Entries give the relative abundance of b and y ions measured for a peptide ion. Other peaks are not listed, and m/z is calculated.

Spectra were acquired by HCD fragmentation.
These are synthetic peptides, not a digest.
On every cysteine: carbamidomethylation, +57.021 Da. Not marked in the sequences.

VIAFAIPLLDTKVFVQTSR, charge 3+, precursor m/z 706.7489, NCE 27
175.119 6 y1
213.160 23 b2
284.197 16 b3
491.257 5 y4
502.302 8 b5
737.394 8 y6
752.430 89 y13(2+)
808.972 23 y14(2+)
836.462 5 y7
844.491 30 y15(2+)
918.025 27 y16(2+)
953.543 100 y17(2+)
1065.605 5 y9
1180.632 5 y10
1503.853 21 y13

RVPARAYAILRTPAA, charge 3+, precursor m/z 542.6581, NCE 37
161.092 44 y2
256.177 33 b2
258.145 61 y3
290.688 83 b5(2+)
359.193 16 y4
371.235 14 y7(2+)
407.738 21 b7(2+)
424.267 27 b4
499.798 80 b9(2+)
515.294 18 y5
556.340 38 b10(2+)
628.378 52 y6
634.391 77 b11(2+)
685.899 100 y13(2+)
735.433 48 y14(2+)
741.462 56 y7
812.499 59 y8
975.562 30 y9
1046.599 29 y10

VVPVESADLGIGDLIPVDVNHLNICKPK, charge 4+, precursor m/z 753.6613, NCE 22
147.113 1 y1
199.144 12 b2
244.166 2 y2
296.197 1 b3
395.265 1 b4
511.945 15 y13(3+)
524.308 1 b5
549.640 3 y14(3+)
587.334 1 y15(3+)
611.840 1 y10(2+)
644.684 1 y17(3+)
669.353 2 y11(2+)
682.377 2 b7
682.379 2 y18(3+)
701.386 2 y19(3+)
718.888 1 y12(2+)
739.080 1 y20(3+)
759.418 1 y6
767.414 100 y13(2+)
797.404 2 b8
823.956 15 y14(2+)
880.498 5 y15(2+)
910.488 4 b9
938.011 7 y16(2+)
938.500 21 y26(3+)
966.522 23 y17(2+)
967.509 22 b10
1023.064 1 y18(2+)
1051.575 2 y19(2+)
1080.594 2 b11
1252.642 3 b13
1365.726 3 b14
1478.810 1 b15

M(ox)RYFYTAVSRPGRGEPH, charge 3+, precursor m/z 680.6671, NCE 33
156.077 100 y1
253.130 50 y2
375.188 6 y7(2+)
439.194 3 y4
496.755 4 y9(2+)
581.807 7 y11(2+)
632.331 19 y12(2+)
646.316 9 b10(2+)
713.863 21 y13(2+)
723.353 4 b12(2+)
749.369 32 y7
787.397 29 y14(2+)
868.929 53 y15(2+)
878.387 6 b6
894.436 4 b15(2+)
949.424 5 b7

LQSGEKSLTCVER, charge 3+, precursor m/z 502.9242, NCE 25
175.119 3 y1
242.150 17 b2
304.162 1 y2
329.182 2 b3
332.658 2 y5(2+)
386.203 1 b4
403.230 2 y3
496.763 2 y8(2+)
561.285 4 y9(2+)
563.261 5 y4
589.795 8 y10(2+)
633.311 100 y11(2+)
664.308 6 y5
697.341 11 y12(2+)
864.424 3 y7

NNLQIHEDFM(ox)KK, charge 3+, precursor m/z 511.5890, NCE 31
147.113 20 y1
229.093 33 b2
275.208 8 y2
285.159 8 y4(2+)
342.177 11 b3
342.673 3 y5(2+)
407.194 4 y6(2+)
422.243 4 y3
475.724 69 y7(2+)
482.728 2 b8(2+)
532.266 98 y8(2+)
569.312 20 y4
596.295 55 y9(2+)
652.837 100 y10(2+)
684.339 18 y5
709.858 40 y11(2+)
813.381 29 y6
950.440 33 y7
1063.524 13 y8

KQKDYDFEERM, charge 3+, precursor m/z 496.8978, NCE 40
150.058 6 y1
250.645 3 b4(2+)
257.161 8 b2
306.159 30 y2
332.177 2 b5(2+)
356.160 5 y5(2+)
385.256 3 b3
389.690 5 b6(2+)
435.202 86 y3
500.283 7 b4
564.245 100 y4
616.766 3 y9(2+)
663.346 4 b5
711.313 81 y5
778.373 5 b6
826.340 31 y6
989.403 12 y7
1104.430 12 y8

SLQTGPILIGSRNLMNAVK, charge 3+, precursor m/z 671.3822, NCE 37
147.113 92 y1
201.123 100 b2
216.134 12 y4(2+)
246.181 43 y2
317.218 12 y3
329.182 17 b3
430.230 12 b4
545.295 28 y10(2+)
658.379 48 y12(2+)
763.448 32 y14(2+)
791.958 45 y15(2+)
842.482 21 y16(2+)
1089.583 47 y10
1202.667 46 y11
1315.751 33 y12

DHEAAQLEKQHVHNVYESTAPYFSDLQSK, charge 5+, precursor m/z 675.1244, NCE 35
147.113 13 y1
234.145 23 y2
253.093 73 b2
326.638 2 b6(2+)
362.203 14 y3
382.136 36 b3
412.711 4 y7(2+)
453.173 18 b4
475.287 26 y4
508.583 6 b13(3+)
524.210 12 b5
542.769 42 y9(2+)
546.597 42 b14(3+)
575.778 2 b10(2+)
578.288 2 y10(2+)
579.620 56 b15(3+)
590.314 19 y5
633.975 21 b16(3+)
644.307 7 b11(2+)
652.269 14 b6
672.328 4 y12(2+)
676.989 43 b17(3+)
677.346 100 y6
693.842 8 b12(2+)
706.000 8 b18(3+)
762.371 10 b13(2+)
763.361 6 b20(3+)
765.353 10 b7
819.393 17 b14(2+)
824.415 77 y7
868.927 20 b15(2+)
894.395 8 b8
950.458 6 b16(2+)
987.478 30 y8
1014.980 7 b17(2+)
1084.531 24 y9
1144.538 4 b20(2+)
1386.676 2 b12

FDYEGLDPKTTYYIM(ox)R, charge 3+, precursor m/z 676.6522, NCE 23
263.103 37 b2
381.186 1 y5(2+)
426.166 12 b3
435.238 4 y3
546.281 3 y8(2+)
555.209 13 b4
594.808 91 y9(2+)
598.302 8 y4
612.230 1 b5
652.321 13 y10(2+)
708.863 9 y11(2+)
715.827 2 b12(2+)
725.314 4 b6
737.374 79 y12(2+)
761.365 8 y5
801.895 45 y13(2+)
840.341 16 b7
862.413 4 y6
883.427 100 y14(2+)
927.419 1 b15(2+)
940.940 39 y15(2+)
963.460 8 y7
1188.608 5 y9

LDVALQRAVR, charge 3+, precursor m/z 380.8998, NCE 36
175.119 71 y1
229.118 21 b2
251.166 3 y4(2+)
274.187 5 y2
315.196 6 y5(2+)
345.224 25 y3
371.738 19 y6(2+)
398.737 5 b7(2+)
407.256 56 y7(2+)
456.791 100 y8(2+)
483.790 3 b9(2+)
501.326 2 y4
514.304 59 y9(2+)
629.384 3 y5
742.468 4 y6
796.468 49 b7
813.505 3 y7